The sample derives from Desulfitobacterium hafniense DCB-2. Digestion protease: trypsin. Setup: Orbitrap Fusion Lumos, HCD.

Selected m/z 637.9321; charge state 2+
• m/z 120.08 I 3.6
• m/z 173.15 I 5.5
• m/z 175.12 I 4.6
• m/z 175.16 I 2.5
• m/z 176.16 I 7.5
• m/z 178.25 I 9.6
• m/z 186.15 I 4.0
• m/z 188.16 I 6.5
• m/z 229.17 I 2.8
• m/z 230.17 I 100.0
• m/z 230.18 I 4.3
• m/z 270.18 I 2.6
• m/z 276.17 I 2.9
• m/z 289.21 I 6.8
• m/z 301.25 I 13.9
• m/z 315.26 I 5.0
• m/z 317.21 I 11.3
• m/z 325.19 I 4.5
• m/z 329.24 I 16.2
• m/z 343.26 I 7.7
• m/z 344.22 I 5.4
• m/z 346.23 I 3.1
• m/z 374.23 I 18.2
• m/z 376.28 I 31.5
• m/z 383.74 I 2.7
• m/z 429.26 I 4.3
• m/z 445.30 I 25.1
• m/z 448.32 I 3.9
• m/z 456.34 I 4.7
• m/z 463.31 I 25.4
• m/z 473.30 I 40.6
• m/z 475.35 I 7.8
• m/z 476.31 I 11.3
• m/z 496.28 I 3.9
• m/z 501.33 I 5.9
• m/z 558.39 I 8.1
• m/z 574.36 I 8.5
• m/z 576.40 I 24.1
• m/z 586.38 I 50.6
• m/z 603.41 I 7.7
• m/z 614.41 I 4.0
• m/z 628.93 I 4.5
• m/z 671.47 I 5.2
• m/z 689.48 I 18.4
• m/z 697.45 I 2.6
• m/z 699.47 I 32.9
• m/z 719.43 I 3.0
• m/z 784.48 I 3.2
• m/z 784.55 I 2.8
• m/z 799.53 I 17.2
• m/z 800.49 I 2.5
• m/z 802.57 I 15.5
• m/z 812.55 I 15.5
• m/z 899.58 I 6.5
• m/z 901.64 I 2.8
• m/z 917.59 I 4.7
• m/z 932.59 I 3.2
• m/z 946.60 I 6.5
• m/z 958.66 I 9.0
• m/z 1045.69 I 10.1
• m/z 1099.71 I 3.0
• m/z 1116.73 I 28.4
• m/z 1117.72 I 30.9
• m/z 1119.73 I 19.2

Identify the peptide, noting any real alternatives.
* [TMT6plex]-SGVLLLSK[TMT6plex] (confident)

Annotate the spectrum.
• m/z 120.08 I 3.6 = ?
• m/z 173.15 I 5.5 = ?
• m/z 175.12 I 4.6 = ?
• m/z 175.16 I 2.5 = ?
• m/z 176.16 I 7.5 = ?
• m/z 178.25 I 9.6 = ?
• m/z 186.15 I 4.0 = ?
• m/z 188.16 I 6.5 = ?
• m/z 229.17 I 2.8 = ?
• m/z 230.17 I 100.0 = tag ion
• m/z 230.18 I 4.3 = ?
• m/z 270.18 I 2.6 = int(GVL)
• m/z 276.17 I 2.9 = ?
• m/z 289.21 I 6.8 = a1
• m/z 301.25 I 13.9 = ?
• m/z 315.26 I 5.0 = ?
• m/z 317.21 I 11.3 = b1
• m/z 325.19 I 4.5 = ?
• m/z 329.24 I 16.2 = ?
• m/z 343.26 I 7.7 = ?
• m/z 344.22 I 5.4 = ?
• m/z 346.23 I 3.1 = a2
• m/z 374.23 I 18.2 = b2
• m/z 376.28 I 31.5 = y1
• m/z 383.74 I 2.7 = ?
• m/z 429.26 I 4.3 = ?
• m/z 445.30 I 25.1 = a3
• m/z 448.32 I 3.9 = ?
• m/z 456.34 I 4.7 = ?
• m/z 463.31 I 25.4 = y2
• m/z 473.30 I 40.6 = b3
• m/z 475.35 I 7.8 = ?
• m/z 476.31 I 11.3 = ?
• m/z 496.28 I 3.9 = ?
• m/z 501.33 I 5.9 = ?
• m/z 558.39 I 8.1 = y3-H2O
• m/z 574.36 I 8.5 = ?
• m/z 576.40 I 24.1 = y3
• m/z 586.38 I 50.6 = b4
• m/z 603.41 I 7.7 = ?
• m/z 614.41 I 4.0 = ?
• m/z 628.93 I 4.5 = precursor-H2O 2+
• m/z 671.47 I 5.2 = y4-H2O
• m/z 689.48 I 18.4 = y4
• m/z 697.45 I 2.6 = ?
• m/z 699.47 I 32.9 = b5
• m/z 719.43 I 3.0 = ?
• m/z 784.48 I 3.2 = ?
• m/z 784.55 I 2.8 = y5-H2O
• m/z 799.53 I 17.2 = ?
• m/z 800.49 I 2.5 = ?
• m/z 802.57 I 15.5 = y5
• m/z 812.55 I 15.5 = b6
• m/z 899.58 I 6.5 = b7
• m/z 901.64 I 2.8 = y6
• m/z 917.59 I 4.7 = ?
• m/z 932.59 I 3.2 = ?
• m/z 946.60 I 6.5 = ?
• m/z 958.66 I 9.0 = y7
• m/z 1045.69 I 10.1 = ?
• m/z 1099.71 I 3.0 = ?
• m/z 1116.73 I 28.4 = ?
• m/z 1117.72 I 30.9 = ?
• m/z 1119.73 I 19.2 = ?
Likely interfering peptide: [TMT6plex]-VFPVQVK[TMT6plex]/2 at m/z 637.92, with 475.35 [y2], 476.31 [b2], 603.41 [y3], 799.53 [y5], 800.49 [b5], 946.60 [y6]